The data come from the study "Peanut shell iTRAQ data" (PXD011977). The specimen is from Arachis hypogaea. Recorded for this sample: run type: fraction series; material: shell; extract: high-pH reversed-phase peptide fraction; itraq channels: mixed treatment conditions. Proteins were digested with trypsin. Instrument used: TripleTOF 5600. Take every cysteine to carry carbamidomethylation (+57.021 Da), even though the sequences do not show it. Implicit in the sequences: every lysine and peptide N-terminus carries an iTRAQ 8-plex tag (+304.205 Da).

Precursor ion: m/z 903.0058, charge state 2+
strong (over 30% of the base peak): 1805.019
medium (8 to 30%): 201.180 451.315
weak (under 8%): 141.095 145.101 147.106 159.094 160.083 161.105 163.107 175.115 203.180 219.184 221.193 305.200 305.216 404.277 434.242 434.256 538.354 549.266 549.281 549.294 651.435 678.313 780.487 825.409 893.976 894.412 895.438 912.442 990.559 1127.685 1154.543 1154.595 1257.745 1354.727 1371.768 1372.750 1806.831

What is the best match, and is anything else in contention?
EDEFSLELSK
Confidence: almost certain, 99%
Other candidates: -

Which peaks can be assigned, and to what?
- b1, 434.256
- y1, 451.315
- y2, 538.354
- b2, 549.281
- y3, 651.435
- b3, 678.313
- y4, 780.487
- b4, 825.409
- prec-18^2, 893.976
- b5-18, 894.412
- b5, 912.442
- b7, 1154.543
- y9-17, 1354.727